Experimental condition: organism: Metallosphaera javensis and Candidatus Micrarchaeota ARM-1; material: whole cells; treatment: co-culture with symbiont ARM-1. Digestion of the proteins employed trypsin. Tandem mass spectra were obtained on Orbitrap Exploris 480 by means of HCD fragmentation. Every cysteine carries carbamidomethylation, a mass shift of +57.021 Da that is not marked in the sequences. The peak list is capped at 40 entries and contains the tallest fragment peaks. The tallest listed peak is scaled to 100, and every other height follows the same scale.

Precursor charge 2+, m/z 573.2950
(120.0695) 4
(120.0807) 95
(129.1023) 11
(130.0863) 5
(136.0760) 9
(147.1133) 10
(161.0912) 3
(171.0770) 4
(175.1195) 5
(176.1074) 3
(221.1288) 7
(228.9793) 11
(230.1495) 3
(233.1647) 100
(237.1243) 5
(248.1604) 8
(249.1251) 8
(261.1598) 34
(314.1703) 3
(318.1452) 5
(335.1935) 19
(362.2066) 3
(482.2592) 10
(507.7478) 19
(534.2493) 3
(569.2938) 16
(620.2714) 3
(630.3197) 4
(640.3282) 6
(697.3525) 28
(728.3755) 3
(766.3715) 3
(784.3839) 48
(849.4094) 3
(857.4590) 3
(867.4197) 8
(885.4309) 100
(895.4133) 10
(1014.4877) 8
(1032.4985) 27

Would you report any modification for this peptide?
None to report.

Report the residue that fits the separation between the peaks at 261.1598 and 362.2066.
The two peaks differ by 101.0468; this matches threonine (T), residue mass 101.0477.

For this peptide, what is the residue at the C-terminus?
Lysine (K)

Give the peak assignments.
147.11 y1, 248.16 y2, 335.19 y3, 482.26 y4, 569.29 y5, 640.33 y6, 697.35 y7, 784.38 y8, 885.43 y9, 1032.50 y10, 261.16 b2, 362.21 b3, 129.10 y1-H2O, 130.09 y1-NH3, 230.15 y2-H2O, 766.37 y8-H2O, 867.42 y9-H2O, 1014.49 y10-H2O, 507.75 y10-H2O++, 233.16 a2, 221.13 int(FT-CO), 249.13 int(FT), 120.08 imm. F

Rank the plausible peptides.
IFTSGASFSTK 99%

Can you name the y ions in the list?
y1, y2, y3, y4, y5, y6, y7, y8, y9 and y10.